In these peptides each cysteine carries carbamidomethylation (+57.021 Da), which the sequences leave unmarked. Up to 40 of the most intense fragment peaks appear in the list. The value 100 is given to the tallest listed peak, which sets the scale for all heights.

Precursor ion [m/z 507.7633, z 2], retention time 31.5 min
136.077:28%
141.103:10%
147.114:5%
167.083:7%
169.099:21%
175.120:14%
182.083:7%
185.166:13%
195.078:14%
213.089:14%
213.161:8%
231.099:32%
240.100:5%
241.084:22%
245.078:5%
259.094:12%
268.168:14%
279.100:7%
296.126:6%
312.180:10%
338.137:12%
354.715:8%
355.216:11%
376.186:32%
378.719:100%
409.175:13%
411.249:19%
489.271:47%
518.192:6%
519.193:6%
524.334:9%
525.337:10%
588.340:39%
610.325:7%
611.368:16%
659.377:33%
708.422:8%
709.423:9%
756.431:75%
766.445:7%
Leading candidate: EEPAVLGGDK
Reliability: 99%
Alternatives: none found
Chemical formula: C43H71N11O17; Protein match: DNA oxidative demethylase ALKBH2 (ALKBH2, Q6NS38); Position in protein: 25-34; Organism: Homo sapiens; Measured neutral mass: 1013.512 Da; Stretches of unproven order: G7-D9
Fragment assignments:
- 141.103: internal-PA-28
- 147.114: y1
- 169.099: internal-PA
- 185.166: internal-VL-28
- 213.161: internal-VL
- 231.099: a2
- 241.084: b2-18
- 259.094: b2
- 268.168: internal-PAV
- 338.137: b3-18
- 376.186: y4
- 378.719: y8^2
- 409.175: b4-18
- 489.271: y5
- 588.340: y6
- 659.377: y7
- 756.431: y8

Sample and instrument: The sample comes from Homo sapiens. The technique used to fragment the peptides was HCD.